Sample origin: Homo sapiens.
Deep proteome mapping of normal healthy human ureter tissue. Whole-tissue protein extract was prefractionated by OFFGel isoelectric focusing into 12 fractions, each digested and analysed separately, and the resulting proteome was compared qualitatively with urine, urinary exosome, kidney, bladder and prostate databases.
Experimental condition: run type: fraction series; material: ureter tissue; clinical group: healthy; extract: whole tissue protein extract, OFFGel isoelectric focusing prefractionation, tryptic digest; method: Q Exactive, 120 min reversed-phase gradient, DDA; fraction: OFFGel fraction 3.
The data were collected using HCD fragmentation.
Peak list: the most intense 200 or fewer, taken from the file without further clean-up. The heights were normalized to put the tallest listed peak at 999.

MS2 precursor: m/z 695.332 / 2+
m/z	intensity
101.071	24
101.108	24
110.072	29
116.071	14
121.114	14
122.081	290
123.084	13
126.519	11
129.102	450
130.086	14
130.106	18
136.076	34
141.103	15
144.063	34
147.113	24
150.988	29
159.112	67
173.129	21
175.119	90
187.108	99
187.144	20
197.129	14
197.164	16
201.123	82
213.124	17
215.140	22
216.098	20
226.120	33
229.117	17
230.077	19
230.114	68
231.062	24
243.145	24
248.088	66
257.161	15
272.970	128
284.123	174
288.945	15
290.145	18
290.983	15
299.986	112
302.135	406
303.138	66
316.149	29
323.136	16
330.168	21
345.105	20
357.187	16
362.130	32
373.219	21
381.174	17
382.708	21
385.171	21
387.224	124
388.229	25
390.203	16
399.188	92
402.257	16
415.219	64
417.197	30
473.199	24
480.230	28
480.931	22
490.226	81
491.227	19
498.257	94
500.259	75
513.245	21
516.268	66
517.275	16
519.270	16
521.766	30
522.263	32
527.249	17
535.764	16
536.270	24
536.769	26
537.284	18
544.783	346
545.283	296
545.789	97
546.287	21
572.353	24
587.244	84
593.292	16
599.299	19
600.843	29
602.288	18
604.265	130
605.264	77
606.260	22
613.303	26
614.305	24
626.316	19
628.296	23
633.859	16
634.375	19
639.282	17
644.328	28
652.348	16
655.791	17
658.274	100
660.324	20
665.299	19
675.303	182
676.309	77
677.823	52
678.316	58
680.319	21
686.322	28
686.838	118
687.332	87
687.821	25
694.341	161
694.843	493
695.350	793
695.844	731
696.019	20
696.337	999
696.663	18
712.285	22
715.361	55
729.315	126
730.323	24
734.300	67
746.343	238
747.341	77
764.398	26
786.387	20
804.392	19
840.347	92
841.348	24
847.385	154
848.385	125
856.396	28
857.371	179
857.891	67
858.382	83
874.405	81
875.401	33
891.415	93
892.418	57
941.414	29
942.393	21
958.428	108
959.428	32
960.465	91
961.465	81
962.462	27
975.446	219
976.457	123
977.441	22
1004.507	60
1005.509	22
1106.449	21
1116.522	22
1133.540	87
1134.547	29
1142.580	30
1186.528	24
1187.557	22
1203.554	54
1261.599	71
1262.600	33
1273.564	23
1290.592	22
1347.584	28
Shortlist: {"VSDLTQAANKNND": "99%"}
Intensity explained: 33% | Backbone bonds with an ion: 11 of 12 | Precursor neutral mass: 1388.649 Da
Annotation: immonium Q at 101.071, immonium K at 101.108, a2 at 159.112, b2 at 187.108, internal LT-28 at 187.144, internal LT-18 at 197.129, internal DL-28 at 201.123, internal LT at 215.140, internal DL at 229.117, y2-18 at 230.077, internal TQ at 230.114, y2-17 at 231.062, internal NK at 243.145, y2 at 248.088, b3-18 at 284.123, b3 at 302.135, b3 13C at 303.138, internal SDL at 316.149, internal DLT at 330.168, y3-17 at 345.105, internal NKN at 357.187, y3 at 362.130, a4 at 387.224, a4 13C at 388.229, b4 at 415.219, internal SDLT at 417.197, y4-17 at 473.199, y4 at 490.226, y4 13C at 491.227, b5-18 at 498.257, b5 at 516.268, b5 13C at 517.275, y10-18^2+ at 535.764, y5-17 at 587.244, y11^2+ at 602.288, y5 at 604.265, y5 13C at 605.264, b6-18 at 626.316, b6 at 644.328, y6-17 at 658.274, y6 at 675.303, y6 13C at 676.309, prec-18^2+ at 686.322, b7 at 715.361, y7-17 at 729.315, y7-17 13C at 730.323, y7 at 746.343, y7 13C at 747.341, y8-18 at 856.396, y8-17 at 857.371, y8 at 874.405, y8 13C at 875.401, y9-17 at 958.428, y9-17 13C at 959.428, y9 at 975.446, y9 13C at 976.457, b11 at 1142.580, y11-17 at 1186.528, y11 at 1203.554, y12-17 at 1273.564, y12 at 1290.592